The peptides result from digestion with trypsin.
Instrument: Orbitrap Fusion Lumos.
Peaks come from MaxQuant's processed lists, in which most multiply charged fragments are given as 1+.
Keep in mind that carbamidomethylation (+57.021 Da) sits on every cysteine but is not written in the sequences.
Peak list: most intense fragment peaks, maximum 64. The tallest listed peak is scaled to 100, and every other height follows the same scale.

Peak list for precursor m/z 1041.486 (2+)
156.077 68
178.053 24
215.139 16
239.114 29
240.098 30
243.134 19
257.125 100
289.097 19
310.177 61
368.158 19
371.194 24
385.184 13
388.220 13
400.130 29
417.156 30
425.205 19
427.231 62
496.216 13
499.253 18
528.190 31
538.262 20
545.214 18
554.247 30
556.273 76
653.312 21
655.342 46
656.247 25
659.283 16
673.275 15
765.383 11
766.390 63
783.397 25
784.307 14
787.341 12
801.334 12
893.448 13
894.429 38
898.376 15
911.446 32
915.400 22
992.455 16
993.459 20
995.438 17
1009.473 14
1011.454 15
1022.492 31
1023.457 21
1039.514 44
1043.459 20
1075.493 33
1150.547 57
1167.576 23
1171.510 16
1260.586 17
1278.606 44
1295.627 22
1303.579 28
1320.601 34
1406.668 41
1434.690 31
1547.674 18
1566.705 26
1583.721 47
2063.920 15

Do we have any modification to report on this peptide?
No, nothing to report.

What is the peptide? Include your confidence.
#1 LEQQCQQQQQQVEGLTH - 0.99

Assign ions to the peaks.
{"y1": 156.077, "a2": 215.139, "y2-H2O": 239.114, "b2": 243.134, "y2": 257.125, "int(QC)": 289.097, "b3": 371.194, "int(QQQ)": 385.184, "int(QQC)": 417.156, "y4": 427.231, "b4": 499.253, "y5-H2O": 538.262, "int(QQCQ)": 545.214, "y5": 556.273, "y6": 655.342, "b5": 659.283, "y7-H2O": 765.383, "y7": 783.397, "b6": 787.341, "y8-H2O": 893.448, "y8-NH3": 894.429, "b7-NH3": 898.376, "b7": 915.400, "y9-NH3": 1022.492, "y9": 1039.514, "b8": 1043.459, "y10-NH3": 1150.547, "y10": 1167.576, "b9": 1171.510, "y11-NH3": 1278.606, "y11": 1295.627, "y12-NH3": 1406.668, "y13-NH3": 1566.705, "y13": 1583.721}

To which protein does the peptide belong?
Nuclear mitotic apparatus protein 1 (Numa1, E9Q7G0), residues 1128 to 1144.

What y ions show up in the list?
y1, y2, y4, y5, y6, y7, y9, y10, y11 and y13.

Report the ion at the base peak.
m/z 257.125 is due to y2, that is, the last 2 residues (TH), charge 1+.

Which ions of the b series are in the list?
b2, b3, b4, b5, b6, b7, b8 and b9.